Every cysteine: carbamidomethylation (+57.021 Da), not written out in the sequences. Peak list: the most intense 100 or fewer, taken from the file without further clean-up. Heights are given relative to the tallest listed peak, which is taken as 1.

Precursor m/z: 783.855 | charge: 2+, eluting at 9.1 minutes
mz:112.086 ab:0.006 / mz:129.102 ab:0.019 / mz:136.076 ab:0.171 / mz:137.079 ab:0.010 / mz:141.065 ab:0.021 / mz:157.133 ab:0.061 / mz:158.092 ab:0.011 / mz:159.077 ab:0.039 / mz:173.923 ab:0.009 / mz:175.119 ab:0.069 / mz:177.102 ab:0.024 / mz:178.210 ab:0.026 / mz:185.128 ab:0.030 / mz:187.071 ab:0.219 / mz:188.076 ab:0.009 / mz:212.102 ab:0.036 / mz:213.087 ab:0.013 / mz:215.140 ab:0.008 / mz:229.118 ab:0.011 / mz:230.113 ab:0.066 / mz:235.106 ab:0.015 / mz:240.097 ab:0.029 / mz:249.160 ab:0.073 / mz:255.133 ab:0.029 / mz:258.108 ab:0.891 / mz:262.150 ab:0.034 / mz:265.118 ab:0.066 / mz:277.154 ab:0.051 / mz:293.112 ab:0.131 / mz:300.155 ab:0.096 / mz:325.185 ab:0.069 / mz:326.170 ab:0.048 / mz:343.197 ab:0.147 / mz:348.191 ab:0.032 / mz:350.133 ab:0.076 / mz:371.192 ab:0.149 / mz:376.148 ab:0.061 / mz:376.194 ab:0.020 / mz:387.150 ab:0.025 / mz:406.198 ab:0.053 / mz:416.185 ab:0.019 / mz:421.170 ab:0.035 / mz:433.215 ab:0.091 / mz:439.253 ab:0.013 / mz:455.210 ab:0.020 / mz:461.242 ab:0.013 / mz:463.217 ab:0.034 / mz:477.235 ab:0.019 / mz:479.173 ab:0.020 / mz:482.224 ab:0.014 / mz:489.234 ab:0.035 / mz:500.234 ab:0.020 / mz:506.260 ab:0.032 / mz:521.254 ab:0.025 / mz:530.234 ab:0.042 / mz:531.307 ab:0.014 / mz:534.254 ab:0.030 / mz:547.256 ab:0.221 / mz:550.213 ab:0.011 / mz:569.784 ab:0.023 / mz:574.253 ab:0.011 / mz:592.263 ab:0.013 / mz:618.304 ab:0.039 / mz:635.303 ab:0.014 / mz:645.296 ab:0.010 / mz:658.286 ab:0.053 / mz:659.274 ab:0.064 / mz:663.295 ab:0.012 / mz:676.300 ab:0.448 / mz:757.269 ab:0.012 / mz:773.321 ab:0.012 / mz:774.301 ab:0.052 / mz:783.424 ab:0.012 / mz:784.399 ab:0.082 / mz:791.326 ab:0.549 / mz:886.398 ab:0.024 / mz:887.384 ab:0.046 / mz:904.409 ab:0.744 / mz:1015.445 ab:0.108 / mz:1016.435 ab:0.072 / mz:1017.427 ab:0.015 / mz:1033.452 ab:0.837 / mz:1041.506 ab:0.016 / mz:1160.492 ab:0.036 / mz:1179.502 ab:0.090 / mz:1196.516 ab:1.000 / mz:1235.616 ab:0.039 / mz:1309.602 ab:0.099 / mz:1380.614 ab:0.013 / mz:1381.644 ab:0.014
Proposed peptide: ADALYELDENGNSR
How sure: 99%
Could also be: nothing close
Formula: C64H99N19O27 | Intensity explained: 86% | Cleavages seen: 12 of 13 | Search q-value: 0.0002 | Neutral mass: 1565.695 Da | Residues the ladder does not order: A1-D2
What each peak is: y10 at 1196.516; b3 at 258.108; y9 at 1033.452; y8 at 904.409; y7 at 791.326; y6 at 676.300; y5 at 547.256; b2 at 187.071; imm. Y at 136.076; b4 at 371.192; a4 at 343.197; internal YE at 293.112; y9-18 at 1015.445; y11 at 1309.602; internal DAL at 300.155; y4 at 433.215; internal LY-28 at 249.160; y9-17 at 1016.435; y1 at 175.119; a3 at 230.113; internal YE-28 at 265.118; y6-17 at 659.274; internal AL-28 at 157.133; y6-18 at 658.286; internal LYE at 406.198; y7-17 at 774.301; internal LY at 277.154; y8-17 at 887.384; y5-17 at 530.234; a2 at 159.077; y2 at 262.150; internal DALY at 463.217; internal ALY at 348.191; a5 at 506.260; b5 at 534.254; internal AL at 185.128; b3-18 at 240.097; y8-18 at 886.398; y3 at 376.194; y4-17 at 416.185; internal ALYE at 477.235; a6 at 635.303; y7-18 at 773.321; b6 at 663.295; internal LD at 229.118; y1-17 at 158.092; imm. Y 13C at 137.079; b2 13C at 188.076; imm. R-17 at 112.086

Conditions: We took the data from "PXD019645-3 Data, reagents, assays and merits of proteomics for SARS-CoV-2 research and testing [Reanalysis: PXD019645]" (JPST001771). Sample conditions: material: cells. The sample was digested using trypsin. MS used: Orbitrap Fusion Lumos.